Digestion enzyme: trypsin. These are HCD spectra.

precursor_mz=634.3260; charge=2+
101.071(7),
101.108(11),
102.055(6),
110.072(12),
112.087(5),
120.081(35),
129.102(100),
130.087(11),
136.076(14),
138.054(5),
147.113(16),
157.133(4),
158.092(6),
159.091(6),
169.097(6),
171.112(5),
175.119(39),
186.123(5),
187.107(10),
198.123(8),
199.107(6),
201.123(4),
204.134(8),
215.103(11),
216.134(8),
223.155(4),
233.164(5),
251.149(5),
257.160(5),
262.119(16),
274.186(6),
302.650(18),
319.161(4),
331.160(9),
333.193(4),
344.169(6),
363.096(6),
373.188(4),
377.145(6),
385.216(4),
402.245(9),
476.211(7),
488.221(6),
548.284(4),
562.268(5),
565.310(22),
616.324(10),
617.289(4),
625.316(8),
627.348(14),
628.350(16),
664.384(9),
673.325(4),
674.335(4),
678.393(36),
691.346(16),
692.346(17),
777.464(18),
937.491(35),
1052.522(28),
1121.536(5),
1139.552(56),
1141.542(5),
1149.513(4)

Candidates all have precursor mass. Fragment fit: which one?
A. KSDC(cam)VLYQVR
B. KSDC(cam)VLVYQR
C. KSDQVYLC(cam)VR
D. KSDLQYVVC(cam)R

Answer A: KSDC(cam)VLYQVR. The counts of b and y ions that match are 11 for A, 9 for B, 7 for C and 6 for D.

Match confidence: 99%
Explained peaks:
y9	1139.55
y1	175.12
y5	678.39
y7	937.49
y8	1052.52
y4	565.31
y6	777.46
immonium Y	136.08
a1	101.11
y3	402.25
b3	331.16
b2	216.13
b2-18	198.12
p-18(2+)	625.32
immonium Q	101.07
y2	274.19
SDC(cam) internal	363.10
DC(cam)VL internal	488.22
b2-17	199.11
y1-17	158.09
y9-18	1121.54
y2-17	257.16
immonium R-17	112.09
C(cam)VL internal	373.19
y4-17	548.28
y3-17	385.22